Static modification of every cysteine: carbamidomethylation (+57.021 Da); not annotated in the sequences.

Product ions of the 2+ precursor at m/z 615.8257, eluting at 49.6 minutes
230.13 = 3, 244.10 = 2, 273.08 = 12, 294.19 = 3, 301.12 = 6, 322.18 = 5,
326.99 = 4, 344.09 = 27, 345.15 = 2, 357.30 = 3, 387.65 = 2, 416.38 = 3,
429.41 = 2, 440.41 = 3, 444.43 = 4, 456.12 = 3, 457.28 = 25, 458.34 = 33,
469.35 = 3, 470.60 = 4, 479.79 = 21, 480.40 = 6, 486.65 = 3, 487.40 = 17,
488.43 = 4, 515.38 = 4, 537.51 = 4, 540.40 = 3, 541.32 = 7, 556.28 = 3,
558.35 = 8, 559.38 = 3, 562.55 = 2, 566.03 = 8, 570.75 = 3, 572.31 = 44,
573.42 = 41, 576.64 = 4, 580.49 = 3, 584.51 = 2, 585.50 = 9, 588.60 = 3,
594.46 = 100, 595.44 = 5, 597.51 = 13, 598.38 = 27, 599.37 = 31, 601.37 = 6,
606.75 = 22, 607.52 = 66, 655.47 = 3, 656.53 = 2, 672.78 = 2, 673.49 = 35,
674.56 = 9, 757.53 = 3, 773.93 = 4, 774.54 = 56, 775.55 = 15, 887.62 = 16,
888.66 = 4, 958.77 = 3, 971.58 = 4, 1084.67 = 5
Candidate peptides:
1) (carb)-GGDALTGEARIK (85%)
2) something unlisted (15%)
Modified residues: carbamylation on the N-terminus | Molecular formula: C50H87N17O19 | Calculated monoisotopic mass: 1229.6364 Da | Error: +0.4 ppm | Share of listed intensity explained: 44% | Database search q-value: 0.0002 | Source protein: Thiamine-phosphate synthase (thiE, P39594) | Position in protein: 49-60 | Organism: Bacillus subtilis | Observed mass: 1229.637 Da
Peak labels:
230.13 = 3 ?, 244.10 = 2 ?, 273.08 = 12 b3, 294.19 = 3 ?, 301.12 = 6 ?, 322.18 = 5 ?,
326.99 = 4 ?, 344.09 = 27 b4, 345.15 = 2 ?, 357.30 = 3 ?, 387.65 = 2 ?, 416.38 = 3 y3,
429.41 = 2 ?, 440.41 = 3 ?, 444.43 = 4 y8(2+), 456.12 = 3 ?, 457.28 = 25 b5, 458.34 = 33 ?,
469.35 = 3 y4-H2O, 470.60 = 4 ?, 479.79 = 21 y9(2+), 480.40 = 6 ?, 486.65 = 3 ?, 487.40 = 17 y4,
488.43 = 4 y4 isotope, 515.38 = 4 ?, 537.51 = 4 y10(2+), 540.40 = 3 b6-H2O, 541.32 = 7 ?, 556.28 = 3 ?,
558.35 = 8 b6, 559.38 = 3 b6 isotope, 562.55 = 2 ?, 566.03 = 8 y11(2+), 570.75 = 3 ?, 572.31 = 44 ?,
573.42 = 41 ?, 576.64 = 4 ?, 580.49 = 3 ?, 584.51 = 2 ?, 585.50 = 9 ?, 588.60 = 3 ?,
594.46 = 100 ?, 595.44 = 5 ?, 597.51 = 13 ?, 598.38 = 27 y5-H2O, 599.37 = 31 ?, 601.37 = 6 ?,
606.75 = 22 parent-H2O(2+), 607.52 = 66 ?, 655.47 = 3 y6-H2O, 656.53 = 2 ?, 672.78 = 2 ?, 673.49 = 35 y6,
674.56 = 9 y6 isotope, 757.53 = 3 y7-NH3, 773.93 = 4 ?, 774.54 = 56 y7, 775.55 = 15 y7 isotope, 887.62 = 16 y8,
888.66 = 4 y8 isotope, 958.77 = 3 y9, 971.58 = 4 b10, 1084.67 = 5 b11

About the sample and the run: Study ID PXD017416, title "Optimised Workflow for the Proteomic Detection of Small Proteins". This one is from Bacillus subtilis subsp. subtilis str. 168. Recorded for this sample: strain: 168 trp+; material: cells; extract: Lys-C digest; method: LTQ Orbitrap Elite, CID. Fragmentation was done with CID. Fragment m/z values are accurate only to about 0.5.